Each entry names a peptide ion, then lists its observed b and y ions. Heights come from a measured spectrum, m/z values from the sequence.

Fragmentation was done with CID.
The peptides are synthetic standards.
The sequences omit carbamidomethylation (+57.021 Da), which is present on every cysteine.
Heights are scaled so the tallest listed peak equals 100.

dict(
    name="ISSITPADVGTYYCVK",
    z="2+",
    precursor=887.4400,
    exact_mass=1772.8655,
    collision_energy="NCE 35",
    mz=np.array([288.16,401.24,406.21,495.24,502.29,552.76,569.28,588.27,599.34,636.80,670.38,687.32,732.34,743.87,785.40,787.38,830.90,833.39,890.41,941.49,989.48,1042.54,1104.50,1175.54,1205.60,1272.59,1368.67,1373.64,1486.72,1528.70,1573.76,1627.77,1660.79]),
    h=np.array([1,1,2,1,6,1,6,1,1,10,1,14,5,1,3,4,2,3,1,1,9,1,6,3,2,100,1,24,1,1,1,1,1]),
    label=["b3","b4","y3","y8++","b5","y9++","y4","y10++","b6","y11++","b7","y12++","y5","y13++","b8","y14++","y15++","y6","y7","b10","y8","b11","y9","y10","b12","y11","b13","y12","y13","b14","y14","b15","y15"]
)

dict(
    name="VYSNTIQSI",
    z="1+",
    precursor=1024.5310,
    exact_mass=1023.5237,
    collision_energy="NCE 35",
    mz=np.array([347.19,350.17,460.28,464.21,561.32,565.26,675.37,678.35,762.40,806.40,893.44,925.46]),
    h=np.array([12,2,6,4,27,20,11,100,31,67,58,4]),
    label=["y3","b3","y4","b4","y5","b5","y6","b6","y7","b7","b8","y8"]
)

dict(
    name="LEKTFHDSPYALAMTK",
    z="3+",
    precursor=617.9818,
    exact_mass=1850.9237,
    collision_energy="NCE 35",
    mz=np.array([186.12,243.13,248.16,282.16,310.18,317.68,371.23,378.71,379.20,399.21,436.22,447.74,450.24,472.28,479.74,491.26,528.26,563.32,609.79,619.34,634.36,645.31,690.83,701.85,737.37,741.36,756.40,797.42,802.89,805.41,853.42,869.93,871.43,894.48,958.46,981.51,1055.52,1096.53,1218.58,1233.59,1289.62,1380.66,1473.74,1481.71]),
    h=np.array([1,13,2,1,1,1,2,9,9,2,20,35,9,4,40,8,5,14,6,1,21,10,6,5,9,23,6,17,3,100,7,18,8,48,15,18,1,10,1,1,1,1,1,1]),
    label=["b3++","b2","y2","y5++","b5++","y6++","b3","b6++","y3","y7++","b7++","y8++","y4","b4","b8++","y9++","b9++","y5","b10++","b5","y6","b11++","y12++","b12++","b13++","y13++","b6","y7","b14++","y14++","b15++","y15++","b7","y8","b8","y9","b9","y10","b10","y11","b11","y12","b13","y13"]
)

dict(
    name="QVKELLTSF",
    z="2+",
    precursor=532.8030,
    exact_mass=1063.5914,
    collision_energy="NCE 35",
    mz=np.array([166.09,228.13,243.14,253.12,299.68,354.17,356.22,356.23,406.75,419.24,450.26,467.25,485.27,580.33,598.36,709.38,711.44,812.49,837.47,899.52,936.54]),
    h=np.array([44,7,1,100,1,78,1,1,11,12,64,29,5,8,16,6,57,61,37,17,1]),
    label=["y1","b2","b4++","y2","b5++","y3","b6++","b3","b7++","y7++","b8++","y4","b4","y5","b5","y6","b6","b7","y7","b8","y8"]
)

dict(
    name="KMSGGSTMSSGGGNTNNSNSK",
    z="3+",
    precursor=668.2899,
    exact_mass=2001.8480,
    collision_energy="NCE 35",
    mz=np.array([202.60,218.11,231.11,234.14,260.14,325.15,332.16,347.17,348.19,382.68,390.67,404.20,434.19,435.22,439.70,461.22,468.21,477.70,496.72,506.22,525.23,534.73,548.25,549.26,563.24,568.75,612.27,620.26,649.30,663.31,677.79,727.80,728.31,764.35,771.83,780.34,784.83,800.34,828.34,828.85,867.37,872.36,878.40,885.36,928.88,935.42,937.88,954.40,992.44,1011.42,1049.46,1068.44,1125.47,1136.49,1223.52,1239.51,1340.56]),
    h=np.array([1,1,1,15,4,1,2,6,18,12,3,3,6,49,20,5,25,13,52,23,85,30,8,54,30,27,56,100,30,33,7,42,42,78,4,67,59,4,35,35,62,10,35,82,87,32,11,58,33,41,24,42,28,10,5,17,1]),
    label=["b4++","y4++","b5++","y2","b2","b7++","y6++","b3","y3","y7++","b8++","b4","b9++","y4","y8++","b5","y9++","b10++","y10++","b11++","y11++","b12++","b6","y5","b13++","y12++","y13++","b14++","b7","y6","y14++","b16++","y15++","y7","y16++","b8","b17++","y17++","b18++","y18++","b9","y19++","y8","b19++","b20++","y9","y20++","b10","y10","b11","y11","b12","b13","y12","y13","b14","b15"]
)

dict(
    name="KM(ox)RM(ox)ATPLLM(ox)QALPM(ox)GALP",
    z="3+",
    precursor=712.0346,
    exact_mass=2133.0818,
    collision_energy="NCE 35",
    mz=np.array([229.15,276.14,290.14,300.19,357.21,376.18,432.24,481.25,504.25,537.79,579.27,601.30,611.31,650.31,751.36,767.40,785.42,815.93,848.41,889.45,913.48,917.96,929.98,953.47,961.50,1010.02,1060.52,1074.58,1173.60,1221.62,1383.74,1484.79,1555.82,1630.85]),
    h=np.array([2,1,1,1,1,1,1,1,1,1,1,4,1,2,1,11,1,1,1,2,1,4,1,100,1,93,1,1,1,1,1,1,1,1]),
    label=["y2","b2","b4++","y3","y4","b6++","b3","b8++","y5","b9++","b4","y6","b10++","b5","b6","b13++","y8","b14++","b7","b15++","y9","b16++","y17++","b17++","b8","b18++","y10","b9","y11","b10","y13","y14","y15","b14"]
)

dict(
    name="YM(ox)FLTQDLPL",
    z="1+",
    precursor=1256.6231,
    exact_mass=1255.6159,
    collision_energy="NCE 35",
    mz=np.array([457.27,458.17,571.26,585.32,672.31,686.37,799.46,800.36,915.39,946.52,1028.48,1093.56,1125.53]),
    h=np.array([1,3,4,1,3,8,19,8,14,11,100,1,3]),
    label=["y4","b3","b4","y5","b5","y6","y7","b6","b7","y8","b8","y9","b9"]
)

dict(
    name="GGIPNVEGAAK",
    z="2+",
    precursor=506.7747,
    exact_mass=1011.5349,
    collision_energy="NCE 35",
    mz=np.array([147.11,218.15,228.13,289.19,325.19,344.68,346.21,393.21,439.23,449.75,475.25,478.26,538.30,574.32,667.34,688.36,724.36,785.42,795.40,866.44,898.50]),
    h=np.array([1,1,9,1,1,1,1,100,1,4,2,1,1,1,1,1,1,49,1,1,1]),
    label=["y1","y2","b3","y3","b4","y7++","y4","y8++","b5","y9++","y5","y10++","b6","y6","b7","y7","b8","y8","b9","b10","y9"]
)

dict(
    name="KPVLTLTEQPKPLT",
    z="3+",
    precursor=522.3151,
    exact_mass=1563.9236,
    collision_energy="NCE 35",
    mz=np.array([226.15,233.15,270.18,278.18,325.22,326.72,330.20,342.21,377.25,406.73,438.31,441.77,457.25,458.30,505.80,513.80,539.36,554.32,555.35,564.32,618.37,620.86,652.44,670.40,683.41,718.92,723.44,753.49,812.45,882.53,913.50,1010.59,1026.58,1107.64]),
    h=np.array([1,1,1,8,2,1,4,3,4,3,3,12,3,2,46,3,3,1,53,2,6,1,8,1,8,1,100,8,2,6,1,4,1,1]),
    label=["b2","y2","b5++","y5++","b3","b6++","y3","y6++","b7++","y7++","b4","b8++","y8++","y4","b9++","y9++","b5","b10++","y5","y10++","b11++","y11++","b6","y12++","y6","y13++","b13++","b7","y7","b8","y8","b9","y9","b10"]
)

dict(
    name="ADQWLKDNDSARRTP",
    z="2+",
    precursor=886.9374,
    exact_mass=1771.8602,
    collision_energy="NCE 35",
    mz=np.array([315.13,373.22,429.21,458.73,501.21,516.25,529.32,587.26,600.36,614.29,636.84,687.39,729.88,742.39,778.88,793.91,802.42,829.41,851.42,857.42,916.46,971.46,1031.49,1086.49,1159.58,1244.55,1400.66]),
    h=np.array([4,3,1,3,9,1,1,1,2,10,2,35,4,2,9,100,5,14,7,45,30,2,4,29,1,1,2]),
    label=["b3","y3","b7++","y8++","b4","y9++","y4","b10++","y5","b5","y11++","y6","y12++","b6","b13++","y13++","y7","b14++","y14++","b7","y8","b8","y9","b9","y10","b11","b12"]
)

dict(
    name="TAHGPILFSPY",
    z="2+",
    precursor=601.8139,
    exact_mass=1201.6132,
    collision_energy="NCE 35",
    mz=np.array([173.09,182.08,232.62,279.13,289.16,310.15,345.70,366.17,367.17,419.23,462.75,464.23,511.28,513.23,515.77,551.29,577.31,626.32,690.39,739.40,836.46,837.46,893.48,924.49,1021.55,1030.54,1101.57]),
    h=np.array([1,2,1,89,1,1,1,58,10,1,1,1,9,9,1,1,15,7,19,1,1,83,1,100,1,1,1]),
    label=["b2","y1","b5++","y2","b6++","b3","b7++","y3","b4","b8++","b9++","b5","b10++","y4","y9++","y10++","b6","y5","b7","y6","y7","b8","y8","b9","b10","y9","y10"]
)

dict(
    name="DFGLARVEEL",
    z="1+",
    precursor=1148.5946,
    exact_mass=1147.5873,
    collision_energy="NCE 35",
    mz=np.array([320.12,390.19,433.21,489.26,504.25,645.36,660.35,716.39,759.41,829.48,886.50,888.46,1017.50,1033.57]),
    h=np.array([1,1,1,1,1,1,3,1,1,1,3,11,22,100]),
    label=["b3","y3","b4","y4","b5","y5","b6","y6","b7","y7","y8","b8","b9","y9"]
)